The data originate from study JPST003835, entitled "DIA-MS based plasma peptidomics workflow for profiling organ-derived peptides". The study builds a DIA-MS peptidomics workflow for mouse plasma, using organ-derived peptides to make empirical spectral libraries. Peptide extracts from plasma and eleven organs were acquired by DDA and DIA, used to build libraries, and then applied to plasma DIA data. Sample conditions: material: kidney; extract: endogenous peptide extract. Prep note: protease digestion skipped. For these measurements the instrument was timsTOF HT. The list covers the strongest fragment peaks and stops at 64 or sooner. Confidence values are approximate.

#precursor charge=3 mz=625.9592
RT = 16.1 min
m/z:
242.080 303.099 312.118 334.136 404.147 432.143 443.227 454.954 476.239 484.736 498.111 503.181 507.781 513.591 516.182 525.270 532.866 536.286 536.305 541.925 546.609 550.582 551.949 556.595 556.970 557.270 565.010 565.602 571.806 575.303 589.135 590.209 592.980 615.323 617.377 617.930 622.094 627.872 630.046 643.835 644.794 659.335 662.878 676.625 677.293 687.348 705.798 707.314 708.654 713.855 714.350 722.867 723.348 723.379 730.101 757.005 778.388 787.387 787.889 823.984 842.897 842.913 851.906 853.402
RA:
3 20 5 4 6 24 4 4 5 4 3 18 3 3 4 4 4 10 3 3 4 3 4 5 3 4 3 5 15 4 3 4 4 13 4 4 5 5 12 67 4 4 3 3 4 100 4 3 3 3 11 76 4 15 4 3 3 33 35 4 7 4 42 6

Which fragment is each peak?
y8++: 507.78
y9++ +G: 536.29
y10++ +A: 571.81
y11++ +S: 615.32
y12++ +G: 643.84
y13++ +S: 687.35
y14++ +A: 722.87
y15++ +E: 787.39
y16++ +E: 851.91
b2 +(ac)-ME: 303.10
b3 +E: 432.14
b4 +A: 503.18
b5 +S: 590.21
y14-H2O++: 713.86
y14-NH3++: 714.35
y15-H2O++: 778.39
y16-H2O++: 842.90
a3: 404.15
y15++ 13C: 787.89

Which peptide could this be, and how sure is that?
(ac)-MEEASGSAGNDRVRNLQ
Est. probability: 0.99

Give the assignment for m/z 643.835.
m/z 643.835: y12++, the last 12 residues (GSAGNDRVRNLQ), charge 2+.

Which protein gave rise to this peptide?
Vesicle-associated membrane protein 8 (Vamp8, O70404), residues 1 to 17.